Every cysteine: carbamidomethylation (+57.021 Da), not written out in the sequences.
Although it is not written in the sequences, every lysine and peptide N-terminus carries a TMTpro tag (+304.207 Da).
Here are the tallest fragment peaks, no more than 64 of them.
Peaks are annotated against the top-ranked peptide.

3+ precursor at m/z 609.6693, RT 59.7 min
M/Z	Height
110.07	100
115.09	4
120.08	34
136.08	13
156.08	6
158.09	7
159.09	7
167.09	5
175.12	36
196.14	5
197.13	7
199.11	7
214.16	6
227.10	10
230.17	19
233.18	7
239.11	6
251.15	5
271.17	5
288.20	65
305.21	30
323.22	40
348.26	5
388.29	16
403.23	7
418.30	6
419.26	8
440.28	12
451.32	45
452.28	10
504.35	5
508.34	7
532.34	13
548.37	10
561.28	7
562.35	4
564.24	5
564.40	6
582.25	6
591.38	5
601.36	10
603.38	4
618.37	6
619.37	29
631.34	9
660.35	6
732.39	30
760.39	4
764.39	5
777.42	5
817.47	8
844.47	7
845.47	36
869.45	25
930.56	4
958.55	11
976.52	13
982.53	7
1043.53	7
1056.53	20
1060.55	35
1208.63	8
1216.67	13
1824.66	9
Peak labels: 175.12 [y(1) +R] | 288.20 [y(2) +I] | 403.23 [y(3) +D] | 631.34 [y(5) +LD] | 732.39 [y(6) +T] | 869.45 [y(7) +H] | 982.53 [y(8) +I] | 1208.63 [y(10) +PE] | 419.26 [b(2) +GG] | 532.34 [b(3) +L] | 619.37 [b(4) +S] | 845.47 [b(6) +PE] | 958.55 [b(7) +I] | 158.09 [y(1)-NH3] | 271.17 [y(2)-NH3] | 601.36 [b(4)-H2O] | 504.35 [a(3)] | 591.38 [a(4)] | 817.47 [a(6)] | 930.56 [a(7)] | 199.11 [int. PE-CO] | 227.10 [int. PE] | 239.11 [int. HT] | 251.15 [int. IH] | 110.07 [immonium H] | 305.21 [whole tag]
Suggested sequence: GGLSPEIHTLDDIR - confident
PTMs: only the fixed ones; Theoretical neutral mass: 1825.9859 Da; Precursor error: +0.1 ppm; Bonds covered: 10 of 13; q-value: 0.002; Stretches of unproven order: G1-G2, P5-E6, L10-D11

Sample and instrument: The sample comes from Rattus norvegicus. Sample details: material: hippocampus; time: young adult (8 weeks old at start); tmt mix: ethanol gavage and water gavage rats; fraction: 17. Protease for the digest: trypsin. Spectra were acquired on Q Exactive HF.